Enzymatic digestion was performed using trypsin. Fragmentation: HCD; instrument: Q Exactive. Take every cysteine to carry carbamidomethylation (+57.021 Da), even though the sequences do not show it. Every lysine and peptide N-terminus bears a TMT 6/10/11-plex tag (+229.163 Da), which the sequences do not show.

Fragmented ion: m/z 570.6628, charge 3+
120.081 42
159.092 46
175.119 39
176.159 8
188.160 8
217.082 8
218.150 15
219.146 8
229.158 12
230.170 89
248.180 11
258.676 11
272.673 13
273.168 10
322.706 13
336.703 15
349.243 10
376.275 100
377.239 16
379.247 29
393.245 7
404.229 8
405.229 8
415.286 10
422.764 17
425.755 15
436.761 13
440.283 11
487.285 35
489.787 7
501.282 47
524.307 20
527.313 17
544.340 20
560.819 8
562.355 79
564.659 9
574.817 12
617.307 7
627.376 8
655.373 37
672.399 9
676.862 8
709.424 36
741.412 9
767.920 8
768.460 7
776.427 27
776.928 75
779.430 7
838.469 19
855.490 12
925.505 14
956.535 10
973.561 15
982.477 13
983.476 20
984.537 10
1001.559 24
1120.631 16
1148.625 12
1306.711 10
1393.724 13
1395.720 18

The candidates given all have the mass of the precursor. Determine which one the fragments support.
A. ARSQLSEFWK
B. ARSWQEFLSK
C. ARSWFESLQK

ARSQLSEFWK, candidate A. b and y ions with a match: 16 for A, 4 for B and 4 for C.

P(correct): 99%
Peak annotations: 120.081 imm(F) | 159.092 imm(W) | 217.082 internal SE | 229.158 b2++ | 230.170 intact tag | 272.673 b3++ | 273.168 y2-NH3++ | 336.703 b4++ | 376.275 y1 | 393.245 b5++ | 436.761 b6++ | 440.283 b2-NH3 | 501.282 b7++ | 527.313 b3-NH3 | 544.340 b3 | 562.355 y2 | 564.659 p-H2O+++ | 574.817 b8++ | 655.373 b4-NH3 | 672.399 b4 | 709.424 y3 | 768.460 b5-NH3 | 838.469 y4 | 855.490 b6-NH3 | 925.505 y5 | 973.561 a7 | 984.537 b7-NH3 | 1001.559 b7 | 1120.631 a8 | 1148.625 b8